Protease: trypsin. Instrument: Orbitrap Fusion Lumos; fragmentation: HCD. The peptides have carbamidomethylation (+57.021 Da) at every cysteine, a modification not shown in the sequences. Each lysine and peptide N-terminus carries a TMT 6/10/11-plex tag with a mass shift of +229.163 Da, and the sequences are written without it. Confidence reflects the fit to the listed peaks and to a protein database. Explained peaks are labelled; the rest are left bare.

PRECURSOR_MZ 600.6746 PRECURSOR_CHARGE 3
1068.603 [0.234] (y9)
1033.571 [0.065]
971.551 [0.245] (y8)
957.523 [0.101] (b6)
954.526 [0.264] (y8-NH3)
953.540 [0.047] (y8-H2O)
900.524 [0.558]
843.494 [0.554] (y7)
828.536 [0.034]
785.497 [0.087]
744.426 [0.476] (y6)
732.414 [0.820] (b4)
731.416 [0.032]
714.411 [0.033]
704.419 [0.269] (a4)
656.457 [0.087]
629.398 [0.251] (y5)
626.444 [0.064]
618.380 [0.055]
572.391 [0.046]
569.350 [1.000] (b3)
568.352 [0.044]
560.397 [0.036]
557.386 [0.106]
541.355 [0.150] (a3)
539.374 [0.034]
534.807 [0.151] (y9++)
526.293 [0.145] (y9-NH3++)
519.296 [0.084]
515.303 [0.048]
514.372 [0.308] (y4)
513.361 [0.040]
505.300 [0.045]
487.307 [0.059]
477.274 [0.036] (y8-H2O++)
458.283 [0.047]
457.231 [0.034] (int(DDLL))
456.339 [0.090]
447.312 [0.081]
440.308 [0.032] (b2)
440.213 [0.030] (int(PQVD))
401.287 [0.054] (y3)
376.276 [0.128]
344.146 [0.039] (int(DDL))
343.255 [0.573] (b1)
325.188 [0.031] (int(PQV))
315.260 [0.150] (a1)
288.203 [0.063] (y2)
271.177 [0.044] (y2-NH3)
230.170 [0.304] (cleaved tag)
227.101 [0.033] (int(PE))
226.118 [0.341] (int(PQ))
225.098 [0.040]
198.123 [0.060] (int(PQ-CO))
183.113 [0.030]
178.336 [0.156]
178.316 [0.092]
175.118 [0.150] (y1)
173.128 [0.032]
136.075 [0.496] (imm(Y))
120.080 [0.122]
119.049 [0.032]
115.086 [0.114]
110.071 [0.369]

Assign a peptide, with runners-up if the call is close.
LPEYPQVDDLLLR, 99%